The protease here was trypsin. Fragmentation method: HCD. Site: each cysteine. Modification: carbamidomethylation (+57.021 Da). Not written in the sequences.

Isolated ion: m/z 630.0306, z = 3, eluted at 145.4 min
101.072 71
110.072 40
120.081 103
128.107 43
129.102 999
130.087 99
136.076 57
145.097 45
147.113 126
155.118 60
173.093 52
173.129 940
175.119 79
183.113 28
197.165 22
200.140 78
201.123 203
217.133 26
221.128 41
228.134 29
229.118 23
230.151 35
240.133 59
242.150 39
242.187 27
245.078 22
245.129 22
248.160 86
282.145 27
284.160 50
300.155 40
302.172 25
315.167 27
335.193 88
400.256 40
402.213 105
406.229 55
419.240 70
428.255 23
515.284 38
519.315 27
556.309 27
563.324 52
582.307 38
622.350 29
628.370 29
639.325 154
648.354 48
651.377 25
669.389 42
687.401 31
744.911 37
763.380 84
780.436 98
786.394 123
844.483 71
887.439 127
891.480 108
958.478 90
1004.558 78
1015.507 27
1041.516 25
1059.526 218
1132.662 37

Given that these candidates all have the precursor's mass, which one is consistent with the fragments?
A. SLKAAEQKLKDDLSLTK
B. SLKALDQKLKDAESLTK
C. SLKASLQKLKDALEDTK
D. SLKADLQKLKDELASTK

D fits best. The b and y ion matches total 7 for A, 13 for B, 7 for C and 18 for D.

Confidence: confident
Identified fragments: 147.113: y1, 248.160: y2, 335.193: y3, 406.229: y4, 519.315: y5, 648.354: y6, 763.380: y7, 891.480: y8, 1004.558: y9, 1132.662: y10, 687.401: y12 2+, 744.911: y13 2+, 780.436: y14 2+, 844.483: y15 2+, 563.324: y15 3+, 201.123: b2, 400.256: b4, 515.284: b5, 628.370: b6, 129.102: y1-H2O, 130.087: y1-NH3, 230.151: y2-H2O, 622.350: y11-NH3 2+, 183.113: b2-H2O, 173.129: a2, 200.140: internal KA, 229.118: internal DL, 242.150: internal LQ, 242.187: internal LK, 245.078: internal DE, 300.155: internal ADL, 315.167: internal KAD, 101.072: Q immonium